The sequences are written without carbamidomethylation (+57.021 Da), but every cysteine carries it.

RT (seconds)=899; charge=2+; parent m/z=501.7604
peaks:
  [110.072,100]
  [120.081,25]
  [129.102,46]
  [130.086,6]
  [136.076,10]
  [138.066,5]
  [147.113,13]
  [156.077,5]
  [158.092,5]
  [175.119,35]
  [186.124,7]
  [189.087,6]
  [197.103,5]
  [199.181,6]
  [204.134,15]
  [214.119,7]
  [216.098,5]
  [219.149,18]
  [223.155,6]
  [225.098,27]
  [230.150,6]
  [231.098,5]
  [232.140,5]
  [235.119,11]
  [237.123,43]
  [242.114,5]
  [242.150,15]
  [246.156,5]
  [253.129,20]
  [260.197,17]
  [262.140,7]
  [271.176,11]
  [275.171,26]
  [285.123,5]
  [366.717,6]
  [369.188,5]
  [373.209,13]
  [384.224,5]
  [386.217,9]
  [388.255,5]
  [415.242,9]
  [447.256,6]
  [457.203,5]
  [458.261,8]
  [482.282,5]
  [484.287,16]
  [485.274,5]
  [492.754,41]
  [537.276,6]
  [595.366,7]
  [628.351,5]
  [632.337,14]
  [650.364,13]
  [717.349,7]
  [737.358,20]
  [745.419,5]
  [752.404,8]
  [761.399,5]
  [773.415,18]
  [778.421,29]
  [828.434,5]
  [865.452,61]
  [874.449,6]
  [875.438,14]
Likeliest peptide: HSQLQYAR (very strong)
Modifications: none
Formula: C43H67N15O13
Calculated monoisotopic mass: 1001.5043 Da
Protein match: Malic enzyme (A0A0F7SWB5)
Location: 403-410
Residues whose order the peaks leave open: Q5-Y6
Peak identities:
175.12: y1
246.16: y2
537.28: y4
650.36: y5
778.42: y6
865.45: y7
225.10: b2
158.09: y1-NH3
761.40: y6-NH3
197.10: a2
492.75: parent-H2O++
110.07: imm H
136.08: imm Y

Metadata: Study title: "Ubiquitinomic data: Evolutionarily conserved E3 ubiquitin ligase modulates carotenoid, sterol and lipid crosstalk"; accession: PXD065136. Species: Phaffia rhodozyma. Experimental condition: strain: CBS 6938; genotype: wild type; material: cells; time: 12 h culture; extract: K-ε-GG ubiquitin remnant peptide enrichment. Protease for the digest: trypsin. Fragmentation by HCD; spectra measured on Q Exactive HF-X.